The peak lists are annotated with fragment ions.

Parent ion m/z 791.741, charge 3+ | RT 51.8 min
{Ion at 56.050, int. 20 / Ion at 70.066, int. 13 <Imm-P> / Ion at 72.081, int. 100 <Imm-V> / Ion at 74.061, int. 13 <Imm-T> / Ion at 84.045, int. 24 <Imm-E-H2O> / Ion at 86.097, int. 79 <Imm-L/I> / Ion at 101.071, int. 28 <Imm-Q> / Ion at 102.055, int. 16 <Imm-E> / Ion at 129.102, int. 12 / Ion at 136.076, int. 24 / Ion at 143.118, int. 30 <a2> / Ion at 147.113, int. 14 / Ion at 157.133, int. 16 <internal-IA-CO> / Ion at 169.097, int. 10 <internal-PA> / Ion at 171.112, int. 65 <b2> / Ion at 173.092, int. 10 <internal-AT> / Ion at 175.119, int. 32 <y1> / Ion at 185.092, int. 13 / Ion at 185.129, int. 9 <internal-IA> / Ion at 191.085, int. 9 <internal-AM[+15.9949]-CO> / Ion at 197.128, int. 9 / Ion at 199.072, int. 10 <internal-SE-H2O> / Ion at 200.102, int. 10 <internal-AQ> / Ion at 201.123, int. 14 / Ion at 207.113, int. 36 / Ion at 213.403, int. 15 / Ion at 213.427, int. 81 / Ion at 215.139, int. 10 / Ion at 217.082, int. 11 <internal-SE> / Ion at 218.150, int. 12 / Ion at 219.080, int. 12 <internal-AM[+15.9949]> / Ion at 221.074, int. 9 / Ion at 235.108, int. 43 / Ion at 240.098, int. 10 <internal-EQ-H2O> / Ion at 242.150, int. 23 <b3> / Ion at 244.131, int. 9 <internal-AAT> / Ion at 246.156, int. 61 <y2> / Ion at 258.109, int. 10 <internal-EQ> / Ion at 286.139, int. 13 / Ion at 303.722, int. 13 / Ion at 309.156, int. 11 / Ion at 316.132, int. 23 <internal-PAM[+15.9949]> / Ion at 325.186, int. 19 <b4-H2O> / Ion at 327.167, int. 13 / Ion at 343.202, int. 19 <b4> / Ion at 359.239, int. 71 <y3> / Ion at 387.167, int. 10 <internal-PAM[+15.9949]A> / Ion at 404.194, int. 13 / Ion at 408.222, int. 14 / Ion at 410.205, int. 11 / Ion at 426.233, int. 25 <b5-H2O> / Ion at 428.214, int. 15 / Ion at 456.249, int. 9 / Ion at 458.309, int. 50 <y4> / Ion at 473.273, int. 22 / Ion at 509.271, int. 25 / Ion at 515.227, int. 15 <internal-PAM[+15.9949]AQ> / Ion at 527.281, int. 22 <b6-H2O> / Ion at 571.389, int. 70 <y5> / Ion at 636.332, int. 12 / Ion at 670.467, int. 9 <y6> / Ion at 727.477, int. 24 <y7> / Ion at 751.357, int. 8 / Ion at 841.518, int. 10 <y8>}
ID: VAATTTPAM[+15.9949]AQSEEQNGVLVIAR
ID confidence: almost certain, 99%
Also possible: nothing close
PTMs: oxidation on M9
Monoisotopic mass: 2372.2006 Da
Intensity explained: 66%
Backbone bonds with an ion: 11 of 22
Protein's organism: Fructobacillus tropaeoli
Neutral mass: 2372.201 Da
Order not fixed by the main ion series: V1-A2, T5-Q15

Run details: The biological material was derived from Fructobacillus tropaeoli. Sample details: strain: CRL 2034; material: cell-free extract; medium: MRSf; time: 24 h growth; extract: size-exclusion chromatography selenium peak fraction, trypsin digest. Protease for the digest: trypsin. Acquired on Q Exactive HF with HCD.